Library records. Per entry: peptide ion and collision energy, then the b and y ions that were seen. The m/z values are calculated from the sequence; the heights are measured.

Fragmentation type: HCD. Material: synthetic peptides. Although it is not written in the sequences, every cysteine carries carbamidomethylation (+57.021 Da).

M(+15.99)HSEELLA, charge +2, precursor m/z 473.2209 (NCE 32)
BEGIN PEAKS
203.1390 : 200 y2
285.1016 : 320 b2
315.6130 : 40 b5(2+)
372.1336 : 130 b3
501.1762 : 120 b4
630.2188 : 1000 b5
743.3029 : 800 b6
END PEAKS

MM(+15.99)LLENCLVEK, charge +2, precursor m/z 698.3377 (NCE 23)
BEGIN PEAKS
147.1128 : 100 y1
276.1554 : 220 y2
279.0832 : 730 b2
375.2238 : 100 y3
392.1672 : 560 b3
488.3079 : 30 y4
505.2513 : 200 b4
559.2997 : 60 y9(2+)
632.8174 : 270 y10(2+)
634.2939 : 100 b5
648.3385 : 50 y5
762.3815 : 290 y6
891.4241 : 620 y7
1004.5081 : 600 y8
1021.4515 : 50 b8
1117.5922 : 1000 y9
1120.5199 : 110 b9
1249.5625 : 70 b10
1264.6276 : 70 y10
END PEAKS

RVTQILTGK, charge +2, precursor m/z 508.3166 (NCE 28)
BEGIN PEAKS
147.1128 : 300 y1
204.1343 : 750 y2
243.1452 : 10 b4(2+)
256.1768 : 20 b2
299.6872 : 70 b5(2+)
305.1819 : 800 y3
356.2292 : 70 b6(2+)
357.2245 : 30 b3
406.7531 : 170 b7(2+)
418.2660 : 200 y4
435.2638 : 20 b8(2+)
485.2831 : 310 b4
531.3501 : 50 y5
598.3671 : 810 b5
659.4086 : 20 y6
711.4512 : 1000 b6
760.4564 : 40 y7
812.4988 : 680 b7
859.5247 : 40 y8
869.5203 : 410 b8
END PEAKS

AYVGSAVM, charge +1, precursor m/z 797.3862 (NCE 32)
BEGIN PEAKS
150.0583 : 90 y1
235.1077 : 1000 b2
249.1267 : 340 y2
320.1638 : 160 y3
334.1761 : 300 b3
391.1976 : 180 b4
407.1959 : 70 y4
478.2296 : 220 b5
549.2667 : 440 b6
648.3351 : 60 b7
END PEAKS

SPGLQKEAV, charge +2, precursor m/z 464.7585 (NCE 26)
BEGIN PEAKS
118.0863 : 210 y1
185.0921 : 230 b2
189.1234 : 160 y2
242.1135 : 160 b3
287.6634 : 10 y5(2+)
355.1976 : 90 b4
370.7005 : 110 b7(2+)
372.7162 : 30 y7(2+)
406.2191 : 310 b8(2+)
421.2425 : 1000 y8(2+)
446.2609 : 110 y4
483.2562 : 90 b5
574.3195 : 230 y5
611.3511 : 40 b6
687.4036 : 80 y6
740.3937 : 160 b7
744.4250 : 460 y7
811.4308 : 280 b8
841.4778 : 30 y8
END PEAKS

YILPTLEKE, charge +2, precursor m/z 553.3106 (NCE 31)
BEGIN PEAKS
148.0604 : 20 y1
276.1554 : 150 y2
277.1547 : 890 b2
358.6949 : 260 y6(2+)
390.2387 : 40 b3
405.1980 : 80 y3
415.2369 : 50 y7(2+)
518.2820 : 120 y4
619.3297 : 100 y5
716.3825 : 1000 y6
829.4666 : 610 y7
830.4658 : 180 b7
942.5506 : 60 y8
END PEAKS

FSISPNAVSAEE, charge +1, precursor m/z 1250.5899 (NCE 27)
BEGIN PEAKS
235.1077 : 10 b2
435.1722 : 20 y4
435.2238 : 70 b4
532.2766 : 20 b5
534.2406 : 40 y5
605.2777 : 30 y6
646.3195 : 70 b6
717.3566 : 190 b7
719.3206 : 10 y7
816.3734 : 1000 y8
903.4054 : 330 y9
974.4942 : 100 b10
1016.4895 : 40 y10
1103.5367 : 120 b11
END PEAKS

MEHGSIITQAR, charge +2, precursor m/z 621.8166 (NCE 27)
BEGIN PEAKS
175.1190 : 30 y1
246.1561 : 10 y2
261.0904 : 20 b2
374.2146 : 20 y3
398.1493 : 180 b3
455.1707 : 40 b4
475.2623 : 70 y4
491.7751 : 1000 y9(2+)
542.2028 : 40 b5
556.2964 : 90 y10(2+)
588.3464 : 110 y5
655.2868 : 40 b6
701.4304 : 70 y6
768.3709 : 40 b7
788.4625 : 130 y7
845.4839 : 400 y8
982.5428 : 70 y9
1111.5854 : 10 y10
END PEAKS

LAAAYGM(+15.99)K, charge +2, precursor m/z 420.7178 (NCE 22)
BEGIN PEAKS
147.1128 : 10 y1
185.1284 : 600 b2
256.1656 : 200 b3
327.2027 : 70 b4
328.6573 : 80 y6(2+)
351.1697 : 130 y3
364.1758 : 30 y7(2+)
490.2660 : 20 b5
514.2330 : 290 y4
585.2701 : 280 y5
656.3073 : 1000 y6
727.3444 : 330 y7
END PEAKS

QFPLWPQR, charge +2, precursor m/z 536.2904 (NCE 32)
BEGIN PEAKS
175.1190 : 90 y1
276.1343 : 90 b2
303.1775 : 20 y2
398.7269 : 180 y6(2+)
400.2303 : 450 y3
472.2610 : 30 y7(2+)
586.3096 : 300 y4
699.3937 : 130 y5
796.4464 : 1000 y6
943.5148 : 20 y7
END PEAKS

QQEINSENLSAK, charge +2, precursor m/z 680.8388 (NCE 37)
BEGIN PEAKS
147.1128 : 532 y1
218.1499 : 489 y2
257.1244 : 234 b2
305.1819 : 1000 y3
386.1670 : 149 b3
418.2660 : 383 y4
532.3090 : 426 y5
661.3515 : 192 y6
748.3835 : 489 y7
862.4265 : 681 y8
975.5106 : 213 y9
1104.5531 : 170 y10
END PEAKS

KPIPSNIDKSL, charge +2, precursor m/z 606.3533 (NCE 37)
BEGIN PEAKS
132.1019 : 155 y1
219.1339 : 298 y2
226.1550 : 345 b2
339.2391 : 1000 b3
347.2289 : 202 y3
436.2918 : 24 b4
437.2375 : 143 y8(2+)
462.2558 : 119 y4
540.8060 : 95 b10(2+)
575.3399 : 48 y5
637.3668 : 250 b6
689.3828 : 60 y6
750.4509 : 262 b7
776.4149 : 83 y7
865.4778 : 488 b8
873.4677 : 750 y8
986.5517 : 95 y9
993.5728 : 131 b9
1083.6045 : 119 y10
END PEAKS

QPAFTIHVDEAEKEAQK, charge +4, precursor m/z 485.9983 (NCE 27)
BEGIN PEAKS
147.1128 : 200 y1
226.1186 : 30 b2
302.1767 : 80 y5(2+)
346.2085 : 60 y3
366.6980 : 30 y6(2+)
402.2165 : 130 y7(2+)
428.5457 : 500 y11(3+)
466.2404 : 220 y12(3+)
466.7378 : 150 y8(2+)
475.2511 : 190 y4
499.9230 : 1000 y13(3+)
524.2513 : 110 y9(2+)
548.9458 : 680 y14(3+)
556.2739 : 60 b15(3+)
572.6248 : 790 y15(3+)
573.7855 : 420 y10(2+)
598.9601 : 90 b16(3+)
603.3461 : 110 y5
604.9757 : 90 y16(3+)
642.3149 : 920 y11(2+)
698.8570 : 160 y12(2+)
732.3887 : 50 y6
749.3808 : 290 y13(2+)
803.4258 : 40 y7
822.9150 : 70 y14(2+)
858.4336 : 40 y15(2+)
932.4683 : 20 y8
1047.4952 : 60 y9
1146.5637 : 30 y10
END PEAKS

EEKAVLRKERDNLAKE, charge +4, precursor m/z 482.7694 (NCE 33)
BEGIN PEAKS
148.0604 : 1000 y1
276.1554 : 105 y2
457.9283 : 53 y11(3+)
490.9511 : 211 y12(3+)
514.6301 : 579 y13(3+)
557.3284 : 316 y14(3+)
594.3391 : 474 b15(3+)
600.3427 : 105 y15(3+)
826.9576 : 53 b14(2+)
END PEAKS